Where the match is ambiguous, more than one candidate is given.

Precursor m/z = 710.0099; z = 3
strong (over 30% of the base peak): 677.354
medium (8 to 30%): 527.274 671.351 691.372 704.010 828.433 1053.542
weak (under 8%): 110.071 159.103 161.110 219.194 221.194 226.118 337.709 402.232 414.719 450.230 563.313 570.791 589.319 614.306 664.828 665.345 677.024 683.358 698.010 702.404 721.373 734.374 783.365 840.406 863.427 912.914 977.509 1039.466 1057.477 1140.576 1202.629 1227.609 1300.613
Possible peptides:
  [iTRAQ8plex]-T[Phospho]NSITSSPQHQLSTSR	about even, 55%
  [iTRAQ8plex]-TNS[Phospho]ITSSPQHQLSTSR	about even, 40%
Fragment matches for the leading candidate:
110.071	immonium H
226.118	PQ internal
414.719	y7++
450.230	y4
527.274	y9++
563.313	y5
570.791	y10++
589.319	b3-H3PO4
614.306	y11++
664.828	y12++
677.354	parent-H3PO4+++
691.372	y6
702.404	b4-H3PO4
704.010	parent-H2O+++
721.373	y13++
734.374	b11-H3PO4++
783.365	b11++
828.433	y7
1053.542	y9
1057.477	b7-H2O
1140.576	y10
1202.629	b9-H3PO4
1227.609	y11
1300.613	b9

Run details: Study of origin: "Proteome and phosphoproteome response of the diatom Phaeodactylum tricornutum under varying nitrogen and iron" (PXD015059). Sample: Phaeodactylum tricornutum. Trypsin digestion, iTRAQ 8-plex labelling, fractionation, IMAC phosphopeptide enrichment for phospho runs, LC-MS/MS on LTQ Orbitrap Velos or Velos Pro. Sample conditions: material: cells; fraction: fraction 1. The peptides were measured on LTQ Orbitrap Velos.